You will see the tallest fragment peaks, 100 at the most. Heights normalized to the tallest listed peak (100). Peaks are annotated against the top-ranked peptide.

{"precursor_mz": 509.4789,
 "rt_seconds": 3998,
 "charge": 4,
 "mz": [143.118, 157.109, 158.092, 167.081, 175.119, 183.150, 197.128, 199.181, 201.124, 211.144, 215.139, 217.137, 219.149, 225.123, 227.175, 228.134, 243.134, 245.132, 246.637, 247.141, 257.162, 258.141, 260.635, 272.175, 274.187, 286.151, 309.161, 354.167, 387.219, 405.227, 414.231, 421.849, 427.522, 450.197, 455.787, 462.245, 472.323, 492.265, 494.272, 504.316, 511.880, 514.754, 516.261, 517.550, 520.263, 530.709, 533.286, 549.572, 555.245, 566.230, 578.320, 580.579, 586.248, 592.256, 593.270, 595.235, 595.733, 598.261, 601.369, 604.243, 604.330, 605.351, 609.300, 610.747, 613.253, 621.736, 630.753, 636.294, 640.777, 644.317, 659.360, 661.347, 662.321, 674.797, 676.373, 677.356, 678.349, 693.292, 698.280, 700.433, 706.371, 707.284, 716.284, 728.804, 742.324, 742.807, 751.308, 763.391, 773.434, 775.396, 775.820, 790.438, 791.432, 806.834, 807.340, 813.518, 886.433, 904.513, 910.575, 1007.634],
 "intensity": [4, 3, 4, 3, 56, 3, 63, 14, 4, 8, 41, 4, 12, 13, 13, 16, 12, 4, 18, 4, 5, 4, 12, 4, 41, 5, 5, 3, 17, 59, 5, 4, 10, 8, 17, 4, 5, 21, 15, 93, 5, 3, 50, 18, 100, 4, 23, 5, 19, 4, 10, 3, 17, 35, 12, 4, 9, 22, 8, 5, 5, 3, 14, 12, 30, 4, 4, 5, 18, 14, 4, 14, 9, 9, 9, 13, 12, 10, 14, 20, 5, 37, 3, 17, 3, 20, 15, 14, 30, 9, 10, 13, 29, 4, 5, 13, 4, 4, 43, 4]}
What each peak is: y1 175.119 | y2 274.187 | y3 405.227 | y4 533.286 | y5 604.330 | y6 661.347 | y10++ 610.747 | y11++ 674.797 | y11+++ 450.197 | y13++ 775.820 | y13+++ 517.550 | y14+++ 555.245 | y15+++ 598.261 | b2 243.134 | b12++ 716.284 | y1-H2O 157.109 | y1-NH3 158.092 | y2-NH3 257.162 | y3-H2O 387.219 | y4-NH3 516.261 | y6-NH3 644.317 | b2-H2O 225.123 | b3-H2O 354.167 | b10-H2O++ 613.253 | b12-H2O++ 707.284 | b13-H2O++ 742.807 | b14-H2O++ 806.834 | a2 215.139 | b14-H2O++ iso1 807.340
Peptide: EIELSDKFENMGAQMVR, carrying a calcium ion in place of two protons (+37.947 Da) at an undetermined site (90%)
Protein match: Chaperonin GroEL (groEL1, A1B877)
Neutral mass: 2033.886 Da

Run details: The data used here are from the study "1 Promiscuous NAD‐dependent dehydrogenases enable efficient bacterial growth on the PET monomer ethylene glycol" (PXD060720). The sample was prepared from Paracoccus denitrificans SD1. The sample: material: cells. Proteolysis: trypsin. The instrument was Orbitrap Exploris 480, and the fragmentation method was HCD.